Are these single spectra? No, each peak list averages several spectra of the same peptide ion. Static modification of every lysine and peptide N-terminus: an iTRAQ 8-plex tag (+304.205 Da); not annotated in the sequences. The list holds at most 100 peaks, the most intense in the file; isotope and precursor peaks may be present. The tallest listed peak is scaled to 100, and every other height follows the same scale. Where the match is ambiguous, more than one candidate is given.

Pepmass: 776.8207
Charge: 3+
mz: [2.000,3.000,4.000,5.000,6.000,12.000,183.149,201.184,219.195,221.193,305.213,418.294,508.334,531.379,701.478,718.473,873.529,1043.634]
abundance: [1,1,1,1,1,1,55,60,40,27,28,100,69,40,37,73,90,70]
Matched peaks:
- 305.21: cleaved tag
- 418.29: b1
- 508.33: y2
- 531.38: b2
- 701.48: b4
- 718.47: y4
- 873.53: b6
- 1043.63: b8
Candidate sequences:
#1 ILGLGDLGVQGIGIPIGK [probable]
PTMs: only the fixed ones
Calculated mass: 2327.4402 Da
Matched intensity: 74%
Bonds covered: 7 of 17
Source protein: NAD-dependent malic enzyme 2, mitochondrial (NAD-ME2, Q8L7K9)
Position in protein: 190-207

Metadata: Species: Arabidopsis thaliana. Method used for fragmentation: HCD.